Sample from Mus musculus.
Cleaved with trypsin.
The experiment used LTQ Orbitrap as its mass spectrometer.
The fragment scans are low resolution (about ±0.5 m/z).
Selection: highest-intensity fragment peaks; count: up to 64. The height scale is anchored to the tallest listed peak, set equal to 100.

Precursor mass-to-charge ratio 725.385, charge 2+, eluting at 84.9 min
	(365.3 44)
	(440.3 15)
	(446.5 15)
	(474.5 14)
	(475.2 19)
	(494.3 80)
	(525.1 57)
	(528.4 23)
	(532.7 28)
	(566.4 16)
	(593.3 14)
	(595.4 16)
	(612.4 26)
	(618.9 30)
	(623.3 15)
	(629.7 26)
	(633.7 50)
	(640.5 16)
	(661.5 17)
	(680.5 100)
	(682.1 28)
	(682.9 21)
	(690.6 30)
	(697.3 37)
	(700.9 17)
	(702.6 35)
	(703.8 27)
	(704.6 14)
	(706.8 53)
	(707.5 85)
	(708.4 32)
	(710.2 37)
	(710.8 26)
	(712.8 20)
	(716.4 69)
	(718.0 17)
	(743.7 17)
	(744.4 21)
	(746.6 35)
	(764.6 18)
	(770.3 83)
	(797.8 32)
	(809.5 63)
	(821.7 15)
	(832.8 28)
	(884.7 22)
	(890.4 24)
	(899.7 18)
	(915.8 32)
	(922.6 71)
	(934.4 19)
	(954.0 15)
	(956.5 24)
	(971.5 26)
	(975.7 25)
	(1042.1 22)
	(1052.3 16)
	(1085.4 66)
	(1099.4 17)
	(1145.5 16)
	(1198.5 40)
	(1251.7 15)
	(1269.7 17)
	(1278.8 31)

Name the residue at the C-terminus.
R, that is, arginine.

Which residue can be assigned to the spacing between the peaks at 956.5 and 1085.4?
Spacing 128.9 -> glutamate (E), residue mass 129.0.

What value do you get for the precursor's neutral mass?
It comes to 1448.755 Da, via (m/z − 1.00728) × 2.

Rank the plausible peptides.
ALVDELEWEIAR(+6.02), 99%

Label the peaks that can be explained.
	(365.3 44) [y3]
	(440.3 15) [?]
	(446.5 15) [?]
	(474.5 14) [?]
	(475.2 19) [?]
	(494.3 80) [y4]
	(525.1 57) [?]
	(528.4 23) [b5]
	(532.7 28) [?]
	(566.4 16) [?]
	(593.3 14) [?]
	(595.4 16) [?]
	(612.4 26) [?]
	(618.9 30) [?]
	(623.3 15) [b6-H2O]
	(629.7 26) [?]
	(633.7 50) [y10 2+]
	(640.5 16) [?]
	(661.5 17) [?]
	(680.5 100) [y5]
	(682.1 28) [?]
	(682.9 21) [?]
	(690.6 30) [?]
	(697.3 37) [?]
	(700.9 17) [?]
	(702.6 35) [?]
	(703.8 27) [?]
	(704.6 14) [?]
	(706.8 53) [?]
	(707.5 85) [?]
	(708.4 32) [?]
	(710.2 37) [?]
	(710.8 26) [?]
	(712.8 20) [?]
	(716.4 69) [p-H2O 2+]
	(718.0 17) [?]
	(743.7 17) [?]
	(744.4 21) [?]
	(746.6 35) [?]
	(764.6 18) [?]
	(770.3 83) [b7]
	(797.8 32) [?]
	(809.5 63) [y6]
	(821.7 15) [?]
	(832.8 28) [?]
	(884.7 22) [?]
	(890.4 24) [?]
	(899.7 18) [?]
	(915.8 32) [?]
	(922.6 71) [y7]
	(934.4 19) [?]
	(954.0 15) [?]
	(956.5 24) [b8]
	(971.5 26) [?]
	(975.7 25) [?]
	(1042.1 22) [?]
	(1052.3 16) [?]
	(1085.4 66) [b9]
	(1099.4 17) [?]
	(1145.5 16) [?]
	(1198.5 40) [b10]
	(1251.7 15) [b11-H2O]
	(1269.7 17) [b11]
	(1278.8 31) [?]